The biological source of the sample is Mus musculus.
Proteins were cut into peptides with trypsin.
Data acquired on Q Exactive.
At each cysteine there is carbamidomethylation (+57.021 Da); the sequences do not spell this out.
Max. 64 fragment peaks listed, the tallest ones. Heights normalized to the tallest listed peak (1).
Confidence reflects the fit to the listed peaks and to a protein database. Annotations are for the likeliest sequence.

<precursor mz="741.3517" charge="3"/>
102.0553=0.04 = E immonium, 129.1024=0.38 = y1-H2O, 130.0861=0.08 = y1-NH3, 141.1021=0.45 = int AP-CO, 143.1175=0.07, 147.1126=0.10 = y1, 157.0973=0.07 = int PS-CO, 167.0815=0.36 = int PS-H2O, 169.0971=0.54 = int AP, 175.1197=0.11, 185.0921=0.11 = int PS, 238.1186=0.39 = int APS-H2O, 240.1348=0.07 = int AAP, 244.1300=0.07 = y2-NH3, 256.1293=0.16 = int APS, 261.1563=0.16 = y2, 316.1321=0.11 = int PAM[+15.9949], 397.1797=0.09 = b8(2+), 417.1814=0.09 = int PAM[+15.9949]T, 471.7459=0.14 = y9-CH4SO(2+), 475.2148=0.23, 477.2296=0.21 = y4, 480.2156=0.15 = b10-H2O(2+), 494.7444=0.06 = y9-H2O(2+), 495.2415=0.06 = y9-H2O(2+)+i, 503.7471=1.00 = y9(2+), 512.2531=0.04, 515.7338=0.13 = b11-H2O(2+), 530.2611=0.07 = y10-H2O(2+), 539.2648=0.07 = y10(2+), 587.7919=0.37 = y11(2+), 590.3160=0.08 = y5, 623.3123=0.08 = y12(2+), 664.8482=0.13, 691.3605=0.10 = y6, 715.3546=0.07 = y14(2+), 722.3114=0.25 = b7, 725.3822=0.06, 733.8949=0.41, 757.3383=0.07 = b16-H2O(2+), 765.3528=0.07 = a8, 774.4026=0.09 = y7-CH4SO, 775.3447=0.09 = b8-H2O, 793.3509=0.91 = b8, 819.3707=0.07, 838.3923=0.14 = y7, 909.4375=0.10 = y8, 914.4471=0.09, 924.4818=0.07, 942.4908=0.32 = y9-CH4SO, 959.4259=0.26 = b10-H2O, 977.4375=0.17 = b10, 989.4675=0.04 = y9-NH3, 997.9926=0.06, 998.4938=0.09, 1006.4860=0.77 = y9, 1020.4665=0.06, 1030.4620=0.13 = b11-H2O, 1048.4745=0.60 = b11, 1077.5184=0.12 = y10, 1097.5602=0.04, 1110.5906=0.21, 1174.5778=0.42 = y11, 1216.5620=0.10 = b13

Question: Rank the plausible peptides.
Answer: KSTCSSAAPSAPAPAM[+15.9949]TISENK
Chance of being right: 0.99

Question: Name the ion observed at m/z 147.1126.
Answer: The peak at m/z 147.1126 comes from y1, that is, the last residue (K), charge 1+.

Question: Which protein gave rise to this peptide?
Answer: Cytospin-A (Specc1l, Q2KN98), residues 76 to 97.

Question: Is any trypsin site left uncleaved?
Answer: 1 (after K1).